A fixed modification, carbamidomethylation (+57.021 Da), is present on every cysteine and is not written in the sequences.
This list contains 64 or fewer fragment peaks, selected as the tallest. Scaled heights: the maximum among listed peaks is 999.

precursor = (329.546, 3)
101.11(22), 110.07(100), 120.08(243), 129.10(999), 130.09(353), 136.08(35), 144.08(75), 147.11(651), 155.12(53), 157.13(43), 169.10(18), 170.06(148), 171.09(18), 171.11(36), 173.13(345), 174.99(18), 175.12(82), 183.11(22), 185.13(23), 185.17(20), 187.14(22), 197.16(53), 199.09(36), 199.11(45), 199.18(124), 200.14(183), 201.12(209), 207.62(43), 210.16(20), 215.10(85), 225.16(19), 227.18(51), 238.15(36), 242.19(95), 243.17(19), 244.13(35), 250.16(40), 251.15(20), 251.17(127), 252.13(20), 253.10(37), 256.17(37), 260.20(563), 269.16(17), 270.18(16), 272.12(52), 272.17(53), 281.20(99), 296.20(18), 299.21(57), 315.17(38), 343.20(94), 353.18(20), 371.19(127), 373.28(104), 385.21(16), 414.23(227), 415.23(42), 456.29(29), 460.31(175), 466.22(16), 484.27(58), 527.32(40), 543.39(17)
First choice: AKVDLSILK [99%]
Modified residues: none
Matched intensity: 59%
Cleavages seen: 7 of 8
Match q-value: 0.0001
Neutral mass: 985.616 Da
Peak identities: imm. K 101.11; y1-H2O 129.10; y1-NH3 130.09; y1 147.11; b2-NH3 183.11; y3²⁺ 187.14; b4-NH3²⁺ 199.11; b2 200.14; b4²⁺ 207.62; y2-H2O 242.19; y2-NH3 243.17; y2 260.20; b3-H2O 281.20; b3 299.21; KVD internal 343.20; y3 373.28; b4 414.23; KVDL internal 456.29; y4 460.31; b5 527.32

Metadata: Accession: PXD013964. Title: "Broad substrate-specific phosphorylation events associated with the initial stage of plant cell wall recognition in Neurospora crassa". The sample was taken from Neurospora crassa. For digestion, trypsin was used. These spectra were measured on Q Exactive.